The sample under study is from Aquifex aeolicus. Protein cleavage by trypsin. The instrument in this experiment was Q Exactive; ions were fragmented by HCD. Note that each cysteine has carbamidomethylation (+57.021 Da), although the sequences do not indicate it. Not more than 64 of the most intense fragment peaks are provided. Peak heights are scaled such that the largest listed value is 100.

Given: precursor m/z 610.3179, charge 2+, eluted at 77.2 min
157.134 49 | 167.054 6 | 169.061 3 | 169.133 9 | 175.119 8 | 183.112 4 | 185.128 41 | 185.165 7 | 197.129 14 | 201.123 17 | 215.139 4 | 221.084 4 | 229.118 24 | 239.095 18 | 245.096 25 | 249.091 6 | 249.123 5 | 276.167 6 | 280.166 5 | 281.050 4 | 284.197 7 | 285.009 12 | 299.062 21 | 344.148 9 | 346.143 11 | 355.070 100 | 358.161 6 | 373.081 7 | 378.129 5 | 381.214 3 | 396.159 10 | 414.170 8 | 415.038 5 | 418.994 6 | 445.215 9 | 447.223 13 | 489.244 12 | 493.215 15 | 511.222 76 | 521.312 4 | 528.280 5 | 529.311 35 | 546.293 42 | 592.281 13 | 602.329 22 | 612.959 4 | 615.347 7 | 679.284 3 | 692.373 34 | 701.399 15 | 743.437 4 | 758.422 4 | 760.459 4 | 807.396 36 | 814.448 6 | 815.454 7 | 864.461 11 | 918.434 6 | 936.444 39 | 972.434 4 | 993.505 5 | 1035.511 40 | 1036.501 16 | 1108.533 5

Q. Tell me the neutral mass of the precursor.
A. With 1.00728 as the proton mass, (m/z − 1.00728) × 2 = 1218.621 Da.

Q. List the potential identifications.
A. AIVEDYPGVTR
Confidence: very high

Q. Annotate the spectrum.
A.
mz,ion
157.134,a2
175.119,y1
185.128,b2
276.167,y2
284.197,b3
344.148,int. VED
529.311,y5
692.373,y6
807.396,y7
918.434,y8-H2O
936.444,y8
1035.511,y9